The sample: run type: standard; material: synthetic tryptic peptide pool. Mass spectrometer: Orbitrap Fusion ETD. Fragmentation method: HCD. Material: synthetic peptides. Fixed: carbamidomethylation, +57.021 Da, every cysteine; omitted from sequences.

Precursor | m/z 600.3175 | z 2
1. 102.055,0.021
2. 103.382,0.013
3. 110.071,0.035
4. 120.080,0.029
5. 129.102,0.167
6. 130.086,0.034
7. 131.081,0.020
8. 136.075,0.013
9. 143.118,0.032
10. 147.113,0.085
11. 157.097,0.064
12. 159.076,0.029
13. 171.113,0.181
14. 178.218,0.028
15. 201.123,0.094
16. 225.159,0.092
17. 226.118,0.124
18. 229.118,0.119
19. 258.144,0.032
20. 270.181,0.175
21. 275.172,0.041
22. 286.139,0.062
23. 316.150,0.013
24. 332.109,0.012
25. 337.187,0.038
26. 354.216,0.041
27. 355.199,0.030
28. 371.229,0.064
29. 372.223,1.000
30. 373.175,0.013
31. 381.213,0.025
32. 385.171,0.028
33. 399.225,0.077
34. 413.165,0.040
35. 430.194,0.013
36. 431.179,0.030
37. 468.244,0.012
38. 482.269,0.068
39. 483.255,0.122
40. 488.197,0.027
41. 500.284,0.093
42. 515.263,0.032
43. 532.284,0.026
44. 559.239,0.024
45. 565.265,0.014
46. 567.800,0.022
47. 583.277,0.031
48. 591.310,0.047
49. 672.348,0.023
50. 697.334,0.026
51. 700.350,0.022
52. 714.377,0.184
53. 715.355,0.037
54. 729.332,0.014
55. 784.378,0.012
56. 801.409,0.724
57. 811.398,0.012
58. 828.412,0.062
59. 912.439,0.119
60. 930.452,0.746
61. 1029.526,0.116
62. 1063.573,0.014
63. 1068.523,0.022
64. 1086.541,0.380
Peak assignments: [(147.113, "y1 +K"), (275.172, "y2 +Q"), (372.223, "y3 +P"), (500.284, "y4 +Q"), (714.377, "y6 +DV"), (801.409, "y7 +S"), (930.452, "y8 +E"), (1029.526, "y9 +V"), (515.263, "y9^2"), (1086.541, "y10 +G"), (171.113, "b2 +LG"), (270.181, "b3 +V"), (399.225, "b4 +E"), (700.350, "b7 +SDV"), (828.412, "b8 +Q"), (129.102, "y1-18"), (130.086, "y1-17"), (258.144, "y2-17"), (354.216, "y3-18"), (355.199, "y3-17"), (482.269, "y4-18"), (483.255, "y4-17"), (784.378, "y7-17"), (912.439, "y8-18"), (1068.523, "y10-18"), (381.213, "b4-18"), (468.244, "b5-18"), (583.277, "b6-18"), (143.118, "a2"), (371.229, "a4"), (672.348, "a7"), (591.310, "p-18^2"), (157.097, "internal GV"), (201.123, "internal VE-28"), (226.118, "internal QP"), (229.118, "internal VE"), (286.139, "internal GVE"), (316.150, "internal VES"), (332.109, "internal ESD"), (373.175, "internal GVES"), (430.194, "internal SDVQ"), (431.179, "internal VESD"), (102.055, "imm E")]
Candidate: LGVESDVQPQK
How sure: 0.99
Elemental formula: C51H86N14O19 | Mass error: +0.9 ppm | Matched intensity: 90% | Bonds covered: 9 of 10 | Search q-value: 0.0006 | Order not shown by the fragments: D6-V7